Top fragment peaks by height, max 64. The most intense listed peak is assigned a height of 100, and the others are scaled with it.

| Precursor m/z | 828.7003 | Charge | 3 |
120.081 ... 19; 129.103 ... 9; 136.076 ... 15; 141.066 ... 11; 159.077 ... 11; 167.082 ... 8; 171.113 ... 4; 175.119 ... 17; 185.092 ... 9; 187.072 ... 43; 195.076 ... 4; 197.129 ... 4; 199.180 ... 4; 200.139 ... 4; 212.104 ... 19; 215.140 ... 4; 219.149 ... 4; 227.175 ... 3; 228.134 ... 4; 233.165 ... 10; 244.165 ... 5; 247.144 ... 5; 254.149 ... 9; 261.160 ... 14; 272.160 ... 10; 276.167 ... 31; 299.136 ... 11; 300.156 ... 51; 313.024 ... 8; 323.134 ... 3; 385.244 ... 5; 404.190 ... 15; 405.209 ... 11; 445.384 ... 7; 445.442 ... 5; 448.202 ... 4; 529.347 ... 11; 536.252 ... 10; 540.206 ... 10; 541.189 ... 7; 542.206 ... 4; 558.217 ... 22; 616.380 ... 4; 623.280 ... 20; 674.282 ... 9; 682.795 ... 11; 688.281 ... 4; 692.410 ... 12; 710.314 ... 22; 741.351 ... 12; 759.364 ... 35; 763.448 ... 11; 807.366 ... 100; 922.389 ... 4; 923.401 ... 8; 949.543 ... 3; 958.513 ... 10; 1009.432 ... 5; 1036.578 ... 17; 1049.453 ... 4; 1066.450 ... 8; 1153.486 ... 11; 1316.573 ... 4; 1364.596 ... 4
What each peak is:
- 175.119: y_1
- 276.167: y_2
- 405.209: y_3
- 536.252: y_4
- 623.280: y_5
- 710.314: y_6
- 807.366: y_7
- 404.190: y_7++
- 922.389: y_8
- 1009.432: y_9
- 1066.450: y_10
- 1153.486: y_11
- 1364.596: y_13
- 682.795: y_13++
- 674.282: y_13-NH3++
- 759.364: b_7-H2O
- 215.140: a_2
- 167.082: int(PS-H2O)
- 171.113: int(LG)
- 185.092: int(PS)
- 199.180: int(LL-CO)
- 212.104: int(PN)
- 227.175: int(LL)
- 254.149: int(GLT-H2O)
- 272.160: int(GLT)
- 299.136: int(PNS)
- 558.217: int(PNSGSD)
- 120.081: immonium F
Interpretation: ELLGC(+57.02)FGLTEPNSGSDPSSMETR
Confidence: good
PTMs: carbamidomethylation on C5
Calculated monoisotopic mass: 2483.0945 Da
Precursor mass error: -6.2 ppm
Intensity explained: 56%
Taxon: Homo sapiens
Measured neutral mass: 2483.079 Da
Stretches of unproven order: E1-E10, P11-N12

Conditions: The sample analysed here came from Homo sapiens. The peptide ions were fragmented by HCD.